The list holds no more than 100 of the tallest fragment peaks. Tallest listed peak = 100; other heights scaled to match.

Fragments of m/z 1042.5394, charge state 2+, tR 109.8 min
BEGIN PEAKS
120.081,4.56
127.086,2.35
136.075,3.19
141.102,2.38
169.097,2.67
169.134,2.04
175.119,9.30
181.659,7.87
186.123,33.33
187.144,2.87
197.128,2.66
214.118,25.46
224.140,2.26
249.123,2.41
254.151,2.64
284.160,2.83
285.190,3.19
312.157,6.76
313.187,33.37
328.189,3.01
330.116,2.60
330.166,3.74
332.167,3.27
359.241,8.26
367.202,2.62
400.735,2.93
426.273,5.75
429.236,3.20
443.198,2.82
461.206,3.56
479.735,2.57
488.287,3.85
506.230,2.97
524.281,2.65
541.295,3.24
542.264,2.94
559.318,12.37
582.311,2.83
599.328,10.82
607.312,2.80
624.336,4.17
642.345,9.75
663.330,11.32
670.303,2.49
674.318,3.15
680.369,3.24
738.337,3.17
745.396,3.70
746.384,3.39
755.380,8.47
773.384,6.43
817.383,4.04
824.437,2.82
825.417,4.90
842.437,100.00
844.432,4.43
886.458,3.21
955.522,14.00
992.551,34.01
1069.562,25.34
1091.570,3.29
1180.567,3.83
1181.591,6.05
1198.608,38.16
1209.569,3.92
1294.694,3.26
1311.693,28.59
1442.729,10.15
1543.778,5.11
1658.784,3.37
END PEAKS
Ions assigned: y1 (175.119), a2 (186.123), b2 (214.118), a3 (285.190), int LDT-H2O (312.157), b3 (313.187), int VLD (328.189), int LDT (330.166), y3 (359.241), b4 (426.273), int VLDT (429.236), int LDTM (461.206), y4 (488.287), b5 (541.295), y5 (559.318), b6-H2O (624.336), b6 (642.345), a7 (745.396), b7-H2O (755.380), b7 (773.384), y8-NH3 (825.417), y8 (842.437), b8 (886.458), y9 (955.522), y10 (1069.562), y11-NH3 (1181.591), y11 (1198.608), y12 (1311.693), y13 (1442.729), y14 (1543.778), y15 (1658.784)
Top candidate: NVVLDTMIENLPGEAEALR
Estimated confidence: very strong
PTMs: none
Elemental formula: C89H150N24O31S
Mass error: +1.1 ppm
Intensity explained: 72%
Protein: Murein polymerase (ponA2, A0A5R1Z6W3)
Protein's organism: Mycobacterium tuberculosis
Residues whose order the peaks leave open: N1-V2, P12-E14, A17-L18

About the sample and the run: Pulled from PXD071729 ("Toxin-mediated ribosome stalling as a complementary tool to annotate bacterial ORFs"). The specimen is from Mycobacterium tuberculosis H37Rv. Cleavage enzyme: trypsin. Instrument | Orbitrap Eclipse.